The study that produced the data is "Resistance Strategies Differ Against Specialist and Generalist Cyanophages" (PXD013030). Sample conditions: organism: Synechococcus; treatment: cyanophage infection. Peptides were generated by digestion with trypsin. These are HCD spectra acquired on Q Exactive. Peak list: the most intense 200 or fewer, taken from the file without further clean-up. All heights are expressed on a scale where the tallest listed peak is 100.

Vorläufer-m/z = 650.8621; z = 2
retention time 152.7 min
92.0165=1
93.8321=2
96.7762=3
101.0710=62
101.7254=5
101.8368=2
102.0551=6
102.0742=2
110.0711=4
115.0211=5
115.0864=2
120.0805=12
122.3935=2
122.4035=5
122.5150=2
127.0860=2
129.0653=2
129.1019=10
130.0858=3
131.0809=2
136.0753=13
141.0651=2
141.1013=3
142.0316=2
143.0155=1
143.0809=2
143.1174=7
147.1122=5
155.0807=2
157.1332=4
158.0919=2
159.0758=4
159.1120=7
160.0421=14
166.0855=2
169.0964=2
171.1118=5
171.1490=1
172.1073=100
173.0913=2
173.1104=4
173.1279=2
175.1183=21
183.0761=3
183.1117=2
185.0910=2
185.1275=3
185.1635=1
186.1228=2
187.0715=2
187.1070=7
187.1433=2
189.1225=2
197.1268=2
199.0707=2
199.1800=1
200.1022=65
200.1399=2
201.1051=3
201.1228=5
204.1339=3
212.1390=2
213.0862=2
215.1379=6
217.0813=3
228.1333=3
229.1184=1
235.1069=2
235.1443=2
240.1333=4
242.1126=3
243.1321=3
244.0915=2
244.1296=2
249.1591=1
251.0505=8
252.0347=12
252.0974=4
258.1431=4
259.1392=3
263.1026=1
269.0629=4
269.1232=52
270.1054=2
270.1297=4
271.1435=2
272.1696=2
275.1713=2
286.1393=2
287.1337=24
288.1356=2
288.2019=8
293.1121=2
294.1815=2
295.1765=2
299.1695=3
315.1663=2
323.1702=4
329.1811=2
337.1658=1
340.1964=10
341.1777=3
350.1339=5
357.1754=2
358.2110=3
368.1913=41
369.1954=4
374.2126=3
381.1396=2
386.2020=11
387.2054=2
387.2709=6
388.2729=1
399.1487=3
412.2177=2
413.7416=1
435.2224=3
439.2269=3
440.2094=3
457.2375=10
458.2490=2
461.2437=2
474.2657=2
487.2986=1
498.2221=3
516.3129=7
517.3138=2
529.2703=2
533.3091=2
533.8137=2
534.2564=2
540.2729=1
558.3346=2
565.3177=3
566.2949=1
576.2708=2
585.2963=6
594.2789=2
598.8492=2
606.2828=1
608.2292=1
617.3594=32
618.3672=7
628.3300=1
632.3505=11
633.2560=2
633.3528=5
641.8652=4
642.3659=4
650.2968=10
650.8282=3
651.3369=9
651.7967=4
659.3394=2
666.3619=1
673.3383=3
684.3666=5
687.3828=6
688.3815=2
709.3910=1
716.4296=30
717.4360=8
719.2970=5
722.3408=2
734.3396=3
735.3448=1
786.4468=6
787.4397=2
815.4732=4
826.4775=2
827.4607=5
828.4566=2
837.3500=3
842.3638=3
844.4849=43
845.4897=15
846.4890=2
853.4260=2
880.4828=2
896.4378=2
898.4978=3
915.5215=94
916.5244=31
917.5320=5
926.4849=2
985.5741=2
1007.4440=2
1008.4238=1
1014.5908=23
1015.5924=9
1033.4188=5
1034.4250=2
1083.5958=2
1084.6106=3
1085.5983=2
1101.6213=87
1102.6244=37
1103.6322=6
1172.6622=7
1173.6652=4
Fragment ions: 175.1183 y1, 288.2019 y2, 387.2709 y3, 516.3129 y4, 617.3594 y5, 716.4296 y6, 844.4849 y7, 915.5215 y8, 1014.5908 y9, 1101.6213 y10, 1172.6622 y11, 129.0653 b1, 200.1022 b2, 287.1337 b3, 386.2020 b4, 457.2375 b5, 585.2963 b6, 684.3666 b7, 158.0919 y1-NH3, 826.4775 y7-H2O, 827.4607 y7-NH3, 413.7416 y7-H2O++, 898.4978 y8-NH3, 269.1232 b3-H2O, 368.1913 b4-H2O, 439.2269 b5-H2O, 896.4378 b9-H2O, 101.0710 a1, 172.1073 a2, 259.1392 a3, 131.0809 int(AS-CO), 141.0651 int(AS-H2O), 143.1174 int(VA-CO), 159.0758 int(AS), 159.1120 int(SV-CO), 169.0964 int(SV-H2O), 171.1118 int(VA), 173.1279 int(VT-CO), 183.1117 int(VT-H2O), 187.1070 int(SV), 200.1399 int(QV-CO), 201.1228 int(VT), 228.1333 int(QV), 229.1184 int(EV), 240.1333 int(ASV-H2O), 258.1431 int(ASV), 299.1695 int(VAQ), 329.1811 int(QVT), 102.0551 immonium E, 173.1104 a2 iso1, 201.1051 b2 iso1, 270.1297 b3-H2O iso1, 288.1356 b3 iso1, 369.1954 b4-H2O iso1, 387.2054 b4 iso1, 388.2729 y3 iso1, 517.3138 y4 iso1, 618.3672 y5 iso1, 717.4360 y6 iso1, 828.4566 y7-NH3 iso1, 845.4897 y7 iso1, 846.4890 y7 iso2, 916.5244 y8 iso1, 917.5320 y8 iso2, 1015.5924 y9 iso1, 1102.6244 y10 iso1, 1103.6322 y10 iso2, 1173.6652 y11 iso1
Candidate peptides:
1) (+57.02)-AASVAQVTEVLR (0.75)
2) none of these (0.25)